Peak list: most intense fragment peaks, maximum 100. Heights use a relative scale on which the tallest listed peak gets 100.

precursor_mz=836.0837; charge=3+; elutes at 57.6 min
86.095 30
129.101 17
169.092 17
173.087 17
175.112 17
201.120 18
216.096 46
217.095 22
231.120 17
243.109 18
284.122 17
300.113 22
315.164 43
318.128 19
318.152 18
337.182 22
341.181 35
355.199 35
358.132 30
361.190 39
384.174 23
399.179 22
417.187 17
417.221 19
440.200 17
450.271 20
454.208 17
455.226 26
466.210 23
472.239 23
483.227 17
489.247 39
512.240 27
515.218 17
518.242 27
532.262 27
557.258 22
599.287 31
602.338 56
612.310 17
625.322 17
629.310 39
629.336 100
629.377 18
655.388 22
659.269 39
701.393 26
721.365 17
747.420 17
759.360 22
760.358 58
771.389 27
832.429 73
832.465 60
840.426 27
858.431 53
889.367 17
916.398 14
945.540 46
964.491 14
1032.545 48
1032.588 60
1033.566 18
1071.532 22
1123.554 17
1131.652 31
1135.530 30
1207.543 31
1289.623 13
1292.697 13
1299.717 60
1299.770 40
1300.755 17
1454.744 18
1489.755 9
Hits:
#1 SQVFSTAEDNQPAVSIMVLQGER (prob. 99%)
Backbone bonds with an ion: 13 of 22
From protein: Chaperone protein DnaK (dnaK, P55994)
Residues: 417-439
Protein's organism: Helicobacter pylori
Observed mass: 2505.229 Da
Order taken from the database: S1-Q2, F4-A7, E8-D9, N10-Q11, P12-A13, G21-R23
What each peak is:
ion	m/z
immonium L/I	86.10
b(2)	216.10
b(3)	315.16
int(PAVS)	355.20
y(3)	361.19
y(4)	489.25
b(5)-NH3	532.26
y(5)	602.34
y(6)	701.39
b(7)	721.37
y(14)(2+)	771.39
y(7)	832.43
y(8)	945.54
y(9)	1032.55
y(10)	1131.65
b(11)	1207.54
y(12)	1299.72

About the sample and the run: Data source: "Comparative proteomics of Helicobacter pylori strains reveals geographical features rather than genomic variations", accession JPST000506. Digestion protease: trypsin.